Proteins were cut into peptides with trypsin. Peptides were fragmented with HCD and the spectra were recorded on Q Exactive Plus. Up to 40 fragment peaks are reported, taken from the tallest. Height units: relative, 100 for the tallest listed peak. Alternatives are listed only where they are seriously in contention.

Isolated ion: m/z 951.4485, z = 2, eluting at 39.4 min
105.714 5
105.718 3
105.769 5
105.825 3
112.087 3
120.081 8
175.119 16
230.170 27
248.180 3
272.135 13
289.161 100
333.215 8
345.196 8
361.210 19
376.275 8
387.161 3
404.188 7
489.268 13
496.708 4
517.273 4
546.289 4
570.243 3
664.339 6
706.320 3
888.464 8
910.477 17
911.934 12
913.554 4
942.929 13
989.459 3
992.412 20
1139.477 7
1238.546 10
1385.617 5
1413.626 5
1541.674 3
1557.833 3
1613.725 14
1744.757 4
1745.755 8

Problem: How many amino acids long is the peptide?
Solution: It contains 14 residues.

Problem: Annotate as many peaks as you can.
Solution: 175.119 = y1+ +R; 289.161 = y2+ +N; 404.188 = y3+ +D; 517.273 = y4+ +I; 664.339 = y5+ +F; 910.477 = y7+ +FV; 1413.626 = y12+; 1541.674 = y13+ +Q; 361.210 = b1+ +(tmt)-M; 489.268 = b2+ +Q; 546.289 = b3+ +G; 706.320 = b4+ +C(cam); 992.412 = b7+ +GND; 1139.477 = b8+ +F; 1238.546 = b9+ +V; 1385.617 = b10+ +F; 1613.725 = b12+ +ID; 272.135 = y2-NH3+; 387.161 = y3-NH3+; 333.215 = a1+; 942.929 = prec-NH3++; 112.087 = imm(R-NH3); 120.081 = imm(F); 230.170 = tag ion

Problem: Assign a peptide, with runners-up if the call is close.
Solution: (tmt)-MQGC(cam)GNDFVFIDNR (prob. 99%)

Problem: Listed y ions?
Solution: y1, y2, y3, y4, y5, y7, y12 and y13.

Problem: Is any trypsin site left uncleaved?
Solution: None.

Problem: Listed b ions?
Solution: b1, b2, b3, b4, b7, b8, b9, b10 and b12.

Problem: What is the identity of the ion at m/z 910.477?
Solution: The peak at m/z 910.477 is assigned to y7+, which represents the last 7 residues (FVFIDNR), charge 1+.